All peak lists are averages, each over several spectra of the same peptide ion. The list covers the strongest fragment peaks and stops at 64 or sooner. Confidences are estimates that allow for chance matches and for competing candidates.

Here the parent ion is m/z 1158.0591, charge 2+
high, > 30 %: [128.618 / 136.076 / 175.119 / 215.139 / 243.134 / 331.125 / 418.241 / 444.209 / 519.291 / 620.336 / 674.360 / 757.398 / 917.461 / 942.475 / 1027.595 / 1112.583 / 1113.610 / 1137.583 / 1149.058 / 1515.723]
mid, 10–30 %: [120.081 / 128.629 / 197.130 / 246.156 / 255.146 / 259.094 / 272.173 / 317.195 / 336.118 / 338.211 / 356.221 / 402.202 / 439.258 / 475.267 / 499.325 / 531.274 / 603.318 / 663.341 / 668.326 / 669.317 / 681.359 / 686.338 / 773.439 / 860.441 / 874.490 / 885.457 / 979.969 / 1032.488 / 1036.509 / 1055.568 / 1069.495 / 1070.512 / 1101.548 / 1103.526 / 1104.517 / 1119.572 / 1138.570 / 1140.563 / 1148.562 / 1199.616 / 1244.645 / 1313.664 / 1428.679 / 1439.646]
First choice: EILTN[Deamidated]DISDNSGLGQHTTTAAR (0.98)
PTMs: deamidation on N5
Elemental formula: C94H155N29O39
Share of listed intensity explained: 45%
Protein's organism: Escherichia coli
Stretches of unproven order: E1-I2, T4-I7
Assignments: 175.119 y1, 246.156 y2, 317.195 y3, 418.241 y4, 519.291 y5, 620.336 y6, 757.398 y7, 885.457 y8, 942.475 y9, 1055.568 y10, 1112.583 y11, 1199.616 y12, 1313.664 y13, 1428.679 y14, 1515.723 y15, 243.134 b2, 356.221 b3, 603.318 y6-17, 338.211 b3-18, 439.258 b4-18, 669.317 b6-18, 215.139 a2, 1149.058 precursor-18^2+

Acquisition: Taxon: Escherichia coli. Method used for fragmentation: HCD.